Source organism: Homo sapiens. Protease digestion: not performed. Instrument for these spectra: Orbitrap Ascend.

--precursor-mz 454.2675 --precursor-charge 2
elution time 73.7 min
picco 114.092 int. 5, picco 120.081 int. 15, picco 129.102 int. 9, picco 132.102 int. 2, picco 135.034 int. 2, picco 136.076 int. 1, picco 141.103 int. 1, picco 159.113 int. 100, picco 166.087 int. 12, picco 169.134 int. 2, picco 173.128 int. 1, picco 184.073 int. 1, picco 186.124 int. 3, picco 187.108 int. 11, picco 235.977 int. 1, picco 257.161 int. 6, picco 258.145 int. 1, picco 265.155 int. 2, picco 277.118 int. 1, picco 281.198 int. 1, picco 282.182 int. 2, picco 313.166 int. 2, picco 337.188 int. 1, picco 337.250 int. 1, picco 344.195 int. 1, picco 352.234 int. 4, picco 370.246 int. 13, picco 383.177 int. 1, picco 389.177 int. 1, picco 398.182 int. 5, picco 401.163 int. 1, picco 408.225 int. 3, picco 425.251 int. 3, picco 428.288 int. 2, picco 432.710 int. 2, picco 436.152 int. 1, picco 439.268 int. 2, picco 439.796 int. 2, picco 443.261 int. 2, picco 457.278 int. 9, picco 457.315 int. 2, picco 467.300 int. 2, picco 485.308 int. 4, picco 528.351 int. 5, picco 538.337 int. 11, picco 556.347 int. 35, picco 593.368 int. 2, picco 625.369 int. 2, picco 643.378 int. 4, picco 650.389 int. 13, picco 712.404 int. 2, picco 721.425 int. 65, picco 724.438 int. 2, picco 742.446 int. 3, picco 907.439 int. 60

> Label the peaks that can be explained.
- 120.081: immonium F
- 159.113: a2
- 166.087: y1
- 186.124: internal GK
- 187.108: b2
- 257.161: internal AGK
- 258.145: b3
- 265.155: y2
- 370.246: internal AGKL
- 425.251: b5-H2O
- 428.288: internal KLSV
- 443.261: b5
- 528.351: a6
- 538.337: b6-H2O
- 556.347: b6
- 593.368: y5
- 625.369: b7-H2O
- 643.378: b7
- 650.389: y6
- 721.425: y7
- 724.438: b8-H2O
- 742.446: b8

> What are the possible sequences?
{"SVAGKLSVF": "99%"}